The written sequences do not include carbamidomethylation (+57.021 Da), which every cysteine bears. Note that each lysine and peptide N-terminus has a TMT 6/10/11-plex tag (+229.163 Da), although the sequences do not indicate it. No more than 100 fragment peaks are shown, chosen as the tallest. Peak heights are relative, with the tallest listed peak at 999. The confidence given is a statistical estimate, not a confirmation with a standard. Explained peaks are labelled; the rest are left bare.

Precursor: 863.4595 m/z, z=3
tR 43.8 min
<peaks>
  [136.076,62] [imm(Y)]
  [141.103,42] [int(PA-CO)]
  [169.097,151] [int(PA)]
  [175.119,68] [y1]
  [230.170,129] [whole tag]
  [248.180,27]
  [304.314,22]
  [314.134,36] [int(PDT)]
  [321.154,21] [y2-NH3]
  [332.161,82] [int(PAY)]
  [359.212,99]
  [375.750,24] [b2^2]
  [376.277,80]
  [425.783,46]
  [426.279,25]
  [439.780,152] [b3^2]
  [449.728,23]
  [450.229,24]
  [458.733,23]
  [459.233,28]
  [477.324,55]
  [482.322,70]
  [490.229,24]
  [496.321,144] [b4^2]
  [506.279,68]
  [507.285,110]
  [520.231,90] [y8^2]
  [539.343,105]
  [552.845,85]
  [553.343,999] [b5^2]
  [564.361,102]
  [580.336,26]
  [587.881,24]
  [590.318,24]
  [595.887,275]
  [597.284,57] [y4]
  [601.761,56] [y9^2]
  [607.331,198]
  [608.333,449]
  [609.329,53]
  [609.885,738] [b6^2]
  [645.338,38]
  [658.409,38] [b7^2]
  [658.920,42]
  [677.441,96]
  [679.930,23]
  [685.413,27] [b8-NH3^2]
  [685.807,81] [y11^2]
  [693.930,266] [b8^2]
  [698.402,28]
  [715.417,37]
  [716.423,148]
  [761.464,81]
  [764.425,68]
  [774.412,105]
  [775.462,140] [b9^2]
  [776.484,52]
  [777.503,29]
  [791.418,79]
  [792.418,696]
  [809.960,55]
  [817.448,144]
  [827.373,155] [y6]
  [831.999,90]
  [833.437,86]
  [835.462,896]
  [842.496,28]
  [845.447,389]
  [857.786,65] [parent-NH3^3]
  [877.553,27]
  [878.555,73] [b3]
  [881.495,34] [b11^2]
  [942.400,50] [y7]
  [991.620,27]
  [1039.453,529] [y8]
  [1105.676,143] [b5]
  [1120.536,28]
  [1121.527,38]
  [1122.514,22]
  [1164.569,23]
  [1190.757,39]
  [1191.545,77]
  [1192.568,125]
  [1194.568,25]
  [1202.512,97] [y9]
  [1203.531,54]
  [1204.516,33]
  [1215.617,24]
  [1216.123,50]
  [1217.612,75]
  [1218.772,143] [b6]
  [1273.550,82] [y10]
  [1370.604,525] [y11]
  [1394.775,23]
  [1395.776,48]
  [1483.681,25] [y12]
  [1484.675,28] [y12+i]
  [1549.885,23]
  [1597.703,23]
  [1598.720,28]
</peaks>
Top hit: KYQLNLPAYPDTECVYR
Reliability: very high, 99%
Not ruled out: none
Modifications: only the fixed ones; Calculated monoisotopic mass: 2587.3510 Da; Share of listed intensity explained: 47%; Backbone bonds with an ion: 12 of 16; Neutral mass: 2587.357 Da; Order not shown by the fragments: K1-Y2, T12-E13, C14-Y16
Probably mixed in: AASADSTTEGAPTDGFTVLSTK (3+, m/z 862.45): 376.277 = y1, 477.324 = y2, 645.338 = b5, 677.441 = y4, 877.553 = y6, 1120.536 = b10, 1394.775 = y11

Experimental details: Material from Rattus norvegicus was analysed. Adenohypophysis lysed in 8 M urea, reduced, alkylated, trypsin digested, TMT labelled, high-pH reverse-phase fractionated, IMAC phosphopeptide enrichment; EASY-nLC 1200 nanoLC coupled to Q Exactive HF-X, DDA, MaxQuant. Recorded for this sample: material: adenohypophysis; multiplexed conditions: negative control and GnRH (gonadorelin) treated. The proteins were cleaved with trypsin. Fragmentation method: HCD.